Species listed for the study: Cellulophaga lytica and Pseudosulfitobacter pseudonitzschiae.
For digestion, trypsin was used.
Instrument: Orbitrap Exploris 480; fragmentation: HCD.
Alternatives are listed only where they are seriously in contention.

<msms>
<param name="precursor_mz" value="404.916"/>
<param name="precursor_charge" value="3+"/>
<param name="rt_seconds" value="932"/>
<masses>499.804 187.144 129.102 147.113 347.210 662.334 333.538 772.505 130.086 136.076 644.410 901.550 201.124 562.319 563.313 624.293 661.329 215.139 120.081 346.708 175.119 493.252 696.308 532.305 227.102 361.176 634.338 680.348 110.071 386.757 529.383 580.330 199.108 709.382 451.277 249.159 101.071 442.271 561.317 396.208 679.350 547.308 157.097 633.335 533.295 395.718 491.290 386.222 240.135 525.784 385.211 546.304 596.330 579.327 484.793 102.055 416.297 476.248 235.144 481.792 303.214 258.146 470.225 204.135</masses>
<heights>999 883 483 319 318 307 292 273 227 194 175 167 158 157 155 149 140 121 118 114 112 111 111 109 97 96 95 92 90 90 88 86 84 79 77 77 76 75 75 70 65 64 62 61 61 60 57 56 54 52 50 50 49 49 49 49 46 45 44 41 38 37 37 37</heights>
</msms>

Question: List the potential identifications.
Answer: TIPEKDLLKR
Estimated confidence: almost certain

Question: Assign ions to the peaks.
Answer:
mz,ion
499.804,y8²⁺
187.144,a2
333.538,y8³⁺
772.505,y6
644.410,y5
901.550,y7
215.139,b2
175.119,y1
386.757,y6²⁺
529.383,y4
451.277,y7²⁺
442.271,y7-H2O²⁺
491.290,y8-NH3²⁺
102.055,E immonium
416.297,y3
303.214,y2
470.225,PEKD internal